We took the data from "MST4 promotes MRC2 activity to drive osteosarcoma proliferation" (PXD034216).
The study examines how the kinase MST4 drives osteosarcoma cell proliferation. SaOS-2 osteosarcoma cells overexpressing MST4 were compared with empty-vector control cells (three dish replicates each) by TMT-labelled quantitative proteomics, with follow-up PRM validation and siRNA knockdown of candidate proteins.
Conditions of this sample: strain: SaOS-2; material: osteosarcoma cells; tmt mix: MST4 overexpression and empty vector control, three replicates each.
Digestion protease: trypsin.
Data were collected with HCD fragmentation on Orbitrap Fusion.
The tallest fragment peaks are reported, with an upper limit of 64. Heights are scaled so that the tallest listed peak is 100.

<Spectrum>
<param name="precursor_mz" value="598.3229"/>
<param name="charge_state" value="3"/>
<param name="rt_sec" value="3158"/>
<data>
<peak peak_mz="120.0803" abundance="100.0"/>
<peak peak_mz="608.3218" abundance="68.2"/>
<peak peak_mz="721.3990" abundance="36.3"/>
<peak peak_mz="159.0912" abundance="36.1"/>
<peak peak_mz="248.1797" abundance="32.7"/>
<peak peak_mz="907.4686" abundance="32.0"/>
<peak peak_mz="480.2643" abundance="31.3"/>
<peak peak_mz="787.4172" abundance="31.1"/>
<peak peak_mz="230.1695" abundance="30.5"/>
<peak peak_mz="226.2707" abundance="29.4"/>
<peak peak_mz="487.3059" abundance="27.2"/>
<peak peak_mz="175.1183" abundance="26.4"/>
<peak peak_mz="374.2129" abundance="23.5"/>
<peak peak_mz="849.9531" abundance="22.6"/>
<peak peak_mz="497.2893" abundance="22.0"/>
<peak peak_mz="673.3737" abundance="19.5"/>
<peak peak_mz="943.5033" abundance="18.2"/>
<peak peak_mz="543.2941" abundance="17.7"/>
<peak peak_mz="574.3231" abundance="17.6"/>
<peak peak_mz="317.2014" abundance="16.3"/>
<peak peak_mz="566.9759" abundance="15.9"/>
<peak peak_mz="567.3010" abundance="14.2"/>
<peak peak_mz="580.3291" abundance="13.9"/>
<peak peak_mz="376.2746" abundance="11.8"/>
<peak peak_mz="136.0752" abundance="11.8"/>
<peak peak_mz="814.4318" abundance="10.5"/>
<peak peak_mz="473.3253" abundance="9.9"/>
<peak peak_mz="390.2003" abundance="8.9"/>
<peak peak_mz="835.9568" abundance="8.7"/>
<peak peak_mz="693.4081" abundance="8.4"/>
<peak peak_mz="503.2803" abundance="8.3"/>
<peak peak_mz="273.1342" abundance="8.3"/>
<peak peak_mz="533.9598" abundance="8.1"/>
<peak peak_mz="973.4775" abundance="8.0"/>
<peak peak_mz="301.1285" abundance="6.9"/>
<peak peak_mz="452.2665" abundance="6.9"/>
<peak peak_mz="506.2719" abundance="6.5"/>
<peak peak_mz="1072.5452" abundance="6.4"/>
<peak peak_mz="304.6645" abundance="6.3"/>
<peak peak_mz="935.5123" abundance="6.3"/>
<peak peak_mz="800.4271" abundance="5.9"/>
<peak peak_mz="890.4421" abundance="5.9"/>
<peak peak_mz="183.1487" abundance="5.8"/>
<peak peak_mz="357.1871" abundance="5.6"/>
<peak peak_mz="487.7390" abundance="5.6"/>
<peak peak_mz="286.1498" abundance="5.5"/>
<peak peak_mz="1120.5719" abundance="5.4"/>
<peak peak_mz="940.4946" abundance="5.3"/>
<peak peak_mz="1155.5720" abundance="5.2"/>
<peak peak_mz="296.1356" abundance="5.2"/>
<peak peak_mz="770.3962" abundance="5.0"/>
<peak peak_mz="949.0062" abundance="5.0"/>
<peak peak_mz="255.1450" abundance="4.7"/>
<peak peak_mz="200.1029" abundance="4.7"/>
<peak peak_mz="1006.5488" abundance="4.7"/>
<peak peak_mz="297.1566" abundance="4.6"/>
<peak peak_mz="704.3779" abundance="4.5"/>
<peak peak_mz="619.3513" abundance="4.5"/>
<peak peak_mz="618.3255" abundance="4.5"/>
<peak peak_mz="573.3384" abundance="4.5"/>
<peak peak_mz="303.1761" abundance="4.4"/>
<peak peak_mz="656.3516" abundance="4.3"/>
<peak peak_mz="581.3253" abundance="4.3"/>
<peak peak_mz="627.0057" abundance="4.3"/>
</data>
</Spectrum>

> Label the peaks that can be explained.
y1 +R: 175.1183
y2 +Q: 303.1761
y3 +A: 374.2129
y5 +WL: 673.3737
y6 +N: 787.4172
y8 +GV: 943.5033
y9 +E: 1072.5452
b1 +[TMT6plex]-S: 317.2014
b2 +Y: 480.2643
b3 +Q: 608.3218
b4 +L: 721.3990
b6 +EG: 907.4686
b7 +V: 1006.5488
b8 +N: 1120.5719
y2-NH3: 286.1498
y3-NH3: 357.1871
y5-NH3: 656.3516
y6-NH3: 770.3962
b4-NH3: 704.3779
b6-NH3: 890.4421
a2: 452.2665
a3: 580.3291
a4: 693.4081
internal AQ: 200.1029
internal NW-CO: 273.1342
internal NW: 301.1285
imm(Y): 136.0752
imm(W): 159.0912
intact tag: 230.1695

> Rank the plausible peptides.
- [TMT6plex]-SYQLEGVNWLAQR (confident)

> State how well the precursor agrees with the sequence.
-0.1 ppm, based on a calculated m/z of 598.3230.